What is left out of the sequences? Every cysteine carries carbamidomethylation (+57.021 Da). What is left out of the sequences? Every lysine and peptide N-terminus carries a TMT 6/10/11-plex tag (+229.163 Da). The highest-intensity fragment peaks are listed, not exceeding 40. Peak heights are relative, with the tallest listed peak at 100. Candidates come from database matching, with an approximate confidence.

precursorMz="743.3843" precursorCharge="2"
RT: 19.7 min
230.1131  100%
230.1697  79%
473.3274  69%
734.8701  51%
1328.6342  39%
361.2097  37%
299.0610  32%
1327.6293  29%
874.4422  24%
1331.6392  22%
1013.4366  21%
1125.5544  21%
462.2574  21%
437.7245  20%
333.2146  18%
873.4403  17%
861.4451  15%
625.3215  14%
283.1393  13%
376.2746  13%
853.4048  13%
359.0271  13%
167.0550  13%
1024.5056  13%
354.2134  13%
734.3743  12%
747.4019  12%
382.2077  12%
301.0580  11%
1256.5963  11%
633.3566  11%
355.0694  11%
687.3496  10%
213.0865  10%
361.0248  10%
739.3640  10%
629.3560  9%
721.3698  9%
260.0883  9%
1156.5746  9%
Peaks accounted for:
  230.1697 tag ion
  333.2146 a1
  361.2097 b1
  376.2746 y1
  462.2574 b2
  473.3274 y2
  625.3215 b3
  633.3566 y3
  734.3743 parent-H2O 2+
  734.8701 parent-NH3 2+
  739.3640 b4
  747.4019 y4
  853.4048 b5
  861.4451 y5
  1013.4366 b6
  1024.5056 y6
  1125.5544 y7
Candidates:
- MTYNNCPK (prob. 0.99)
Mods: only the fixed ones
Chemical formula: C58[13C]8H106N14[15N]2O18S2
Precursor error: +1.3 ppm
Taxon: Oceanidesulfovibrio marinus
Measured neutral mass: 1484.754 Da

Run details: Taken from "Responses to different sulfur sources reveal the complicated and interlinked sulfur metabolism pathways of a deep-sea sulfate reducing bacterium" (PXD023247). Species sampled: Oceanidesulfovibrio marinus. Recorded for this sample: run type: fraction series; strain: CS1; material: cells. The digest was prepared with trypsin. Peptides were fragmented with HCD and the spectra were recorded on Q Exactive Plus.